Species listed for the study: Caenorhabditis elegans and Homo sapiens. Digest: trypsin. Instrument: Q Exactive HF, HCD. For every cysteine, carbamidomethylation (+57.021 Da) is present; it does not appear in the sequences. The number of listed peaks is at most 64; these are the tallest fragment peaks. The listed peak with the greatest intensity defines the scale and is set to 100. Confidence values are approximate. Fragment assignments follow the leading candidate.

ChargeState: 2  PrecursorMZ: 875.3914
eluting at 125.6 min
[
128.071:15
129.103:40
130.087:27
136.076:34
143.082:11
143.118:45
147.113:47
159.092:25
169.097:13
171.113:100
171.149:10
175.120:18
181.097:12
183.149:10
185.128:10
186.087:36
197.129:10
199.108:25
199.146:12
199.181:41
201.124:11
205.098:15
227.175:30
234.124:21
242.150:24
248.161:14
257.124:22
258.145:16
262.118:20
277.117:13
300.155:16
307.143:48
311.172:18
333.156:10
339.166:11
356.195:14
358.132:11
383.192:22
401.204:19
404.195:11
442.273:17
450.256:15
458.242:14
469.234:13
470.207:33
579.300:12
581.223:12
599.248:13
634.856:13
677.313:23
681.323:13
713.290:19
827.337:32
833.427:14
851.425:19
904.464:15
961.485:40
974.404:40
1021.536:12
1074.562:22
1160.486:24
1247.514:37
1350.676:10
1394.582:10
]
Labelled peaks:
mz,ion
147.113,y_1
307.143,y_2
470.207,y_3
599.248,y_4
713.290,y_5
827.337,y_6
974.404,y_7
1160.486,y_8
1247.514,y_9
1394.582,y_10
171.113,b_2
242.150,b_3
356.195,b_4
129.103,y_1-H2O
130.087,y_1-NH3
339.166,b_4-NH3
143.118,a_2
143.082,int(AA)
186.087,int(AN)
234.124,int(NF-CO)
257.124,int(AAN)
262.118,int(NF)
333.156,int(ANF)
404.195,int(AANF)
136.076,immonium Y
159.092,immonium W
Proposed peptides:
* VAANFSWFNNEYCK, 99%
Formula: C80H108N20O23S
Calculated mass: 1748.7617 Da
Intensity explained: 55%
Bond coverage: 12 of 13
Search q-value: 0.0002
Neutral mass: 1748.768 Da